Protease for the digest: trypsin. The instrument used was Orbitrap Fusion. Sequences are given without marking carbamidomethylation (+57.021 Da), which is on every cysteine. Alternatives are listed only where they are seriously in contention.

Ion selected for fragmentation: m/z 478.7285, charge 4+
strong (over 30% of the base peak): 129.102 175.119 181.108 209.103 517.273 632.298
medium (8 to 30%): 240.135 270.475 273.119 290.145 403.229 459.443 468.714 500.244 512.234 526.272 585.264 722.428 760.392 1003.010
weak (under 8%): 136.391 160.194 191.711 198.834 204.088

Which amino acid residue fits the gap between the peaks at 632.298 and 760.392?
The distance between the peaks is 128.094, which fits the residue mass of lysine (K), 128.095.

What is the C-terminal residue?
Residue: arginine (R).

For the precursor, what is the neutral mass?
From (m/z − 1.00728) × 4 we get 1910.885 Da.

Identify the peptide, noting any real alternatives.
HADSRPANSSEKDNIDR
Probability correct: 99%

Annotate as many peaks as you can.
175.119 y1+
290.145 y2+
403.229 y3+
517.273 y4+
632.298 y5+
760.392 y6+
209.103 b2+
468.714 b9++
512.234 b10++
273.119 y2-NH3+
500.244 y4-NH3+
181.108 a2+

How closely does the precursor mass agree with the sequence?
The calculated m/z equals 478.7280; accordingly, the error equals +0.9 ppm.